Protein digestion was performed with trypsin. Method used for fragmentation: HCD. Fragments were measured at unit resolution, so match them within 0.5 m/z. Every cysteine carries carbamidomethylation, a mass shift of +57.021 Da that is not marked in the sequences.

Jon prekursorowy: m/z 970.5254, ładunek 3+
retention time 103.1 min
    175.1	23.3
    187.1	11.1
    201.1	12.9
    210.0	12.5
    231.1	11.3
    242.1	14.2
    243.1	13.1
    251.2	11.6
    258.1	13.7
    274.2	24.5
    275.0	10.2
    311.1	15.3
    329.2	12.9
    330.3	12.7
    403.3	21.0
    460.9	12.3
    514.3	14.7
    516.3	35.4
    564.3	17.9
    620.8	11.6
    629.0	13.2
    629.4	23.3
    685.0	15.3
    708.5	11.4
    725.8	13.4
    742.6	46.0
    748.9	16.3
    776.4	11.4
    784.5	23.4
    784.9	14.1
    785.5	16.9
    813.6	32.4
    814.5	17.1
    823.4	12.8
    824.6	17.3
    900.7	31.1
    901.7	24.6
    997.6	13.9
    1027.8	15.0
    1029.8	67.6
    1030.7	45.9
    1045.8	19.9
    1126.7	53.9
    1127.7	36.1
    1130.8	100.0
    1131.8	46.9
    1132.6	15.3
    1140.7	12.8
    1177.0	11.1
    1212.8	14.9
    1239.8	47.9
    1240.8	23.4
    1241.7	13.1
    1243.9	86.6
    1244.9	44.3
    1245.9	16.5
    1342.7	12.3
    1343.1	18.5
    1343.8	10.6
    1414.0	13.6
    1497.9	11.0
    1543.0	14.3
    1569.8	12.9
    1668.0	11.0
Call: VNGRPLADSSELQEAVLTESALLLEVR
Confidence: 99%
Mods: none | Molecular formula: C125H213N35O44 | Theoretical neutral mass: 2908.5506 Da | Explained intensity: 65% | Bonds covered: 19 of 26 | Residues whose order the peaks leave open: V1-A7
Marked peaks:
mz,ion
1130.8,y10
1243.9,y11
1029.8,y9
1126.7,b11
1239.8,b12
1131.8,y10 iso1
742.6,y6
1030.7,y9 iso1
1244.9,y11 iso1
1127.7,b11 iso1
516.3,y4
813.6,y7
900.7,y8
274.2,y2
1240.8,b12 iso1
784.5,b15++
175.1,y1
629.4,y5
403.3,y3
1343.1,y12
814.5,y7 iso1
748.9,b14++
1543.0,y14
997.6,b10
1414.0,y13
823.4,b8
708.5,b7